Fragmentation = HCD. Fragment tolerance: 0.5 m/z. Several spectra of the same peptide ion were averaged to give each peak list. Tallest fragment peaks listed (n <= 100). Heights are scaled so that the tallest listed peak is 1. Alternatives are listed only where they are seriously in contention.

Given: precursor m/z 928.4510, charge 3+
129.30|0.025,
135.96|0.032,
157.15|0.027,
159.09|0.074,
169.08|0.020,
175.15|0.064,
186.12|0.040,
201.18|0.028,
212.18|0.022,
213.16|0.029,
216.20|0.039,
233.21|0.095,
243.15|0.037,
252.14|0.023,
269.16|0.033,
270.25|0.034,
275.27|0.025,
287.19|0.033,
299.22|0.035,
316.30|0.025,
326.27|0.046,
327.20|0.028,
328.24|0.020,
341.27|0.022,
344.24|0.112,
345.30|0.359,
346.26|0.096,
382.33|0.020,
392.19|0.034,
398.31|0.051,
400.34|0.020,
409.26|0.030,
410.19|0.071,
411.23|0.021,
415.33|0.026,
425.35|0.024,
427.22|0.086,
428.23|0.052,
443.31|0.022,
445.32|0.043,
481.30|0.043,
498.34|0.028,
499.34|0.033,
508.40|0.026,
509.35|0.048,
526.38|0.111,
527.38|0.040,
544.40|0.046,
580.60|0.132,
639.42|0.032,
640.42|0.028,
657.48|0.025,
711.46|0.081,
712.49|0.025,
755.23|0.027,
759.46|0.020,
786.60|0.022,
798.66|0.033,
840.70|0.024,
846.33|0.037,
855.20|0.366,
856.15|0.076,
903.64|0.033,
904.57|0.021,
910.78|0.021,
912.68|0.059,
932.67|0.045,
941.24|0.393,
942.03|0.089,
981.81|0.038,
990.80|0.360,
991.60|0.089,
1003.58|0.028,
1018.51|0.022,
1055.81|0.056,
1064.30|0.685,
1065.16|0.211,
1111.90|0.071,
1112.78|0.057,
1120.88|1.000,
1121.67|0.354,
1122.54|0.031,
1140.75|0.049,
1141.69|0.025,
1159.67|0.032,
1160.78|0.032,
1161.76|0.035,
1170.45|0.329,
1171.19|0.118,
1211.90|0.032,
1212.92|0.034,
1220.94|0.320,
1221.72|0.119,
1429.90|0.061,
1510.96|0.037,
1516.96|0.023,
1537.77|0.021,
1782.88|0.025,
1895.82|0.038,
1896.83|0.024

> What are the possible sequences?
TGGQTVLFVGDLSYADRYEHNDGIR
Confidence in the match: 99%

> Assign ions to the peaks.
157.15: y1-H2O | 159.09: b2 | 175.15: y1 | 216.20: b3 | 270.25: y2-H2O | 326.27: b4-H2O | 344.24: b4 | 345.30: y3 | 427.22: b5-H2O | 443.31: y4-NH3 | 445.32: b5 | 526.38: b6-H2O | 544.40: b6 | 580.60: y9++ | 639.42: b7-H2O | 657.48: b7 | 711.46: y6 | 712.49: y6 13C | 798.66: y13++ | 855.20: y14++ | 912.68: y15++ | 941.24: y16++ | 990.80: y17++ | 1003.58: y8 | 1064.30: y18++ | 1120.88: y19++ | 1159.67: y9 | 1170.45: y20++ | 1220.94: y21++

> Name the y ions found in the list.
y1, y3, y6, y8, y9, y13, y14, y15, y16, y17, y18, y19, y20 and y21.

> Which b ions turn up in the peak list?
b2, b3, b4, b5, b6 and b7.

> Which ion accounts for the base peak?
The peak at m/z 1120.88 is assigned to y19++, which represents the last 19 residues (LFVGDLSYADRYEHNDGIR), charge 2+.

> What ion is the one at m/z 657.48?
The peak at m/z 657.48 belongs to b7, i.e. the first 7 residues (TGGQTVL), charge 1+.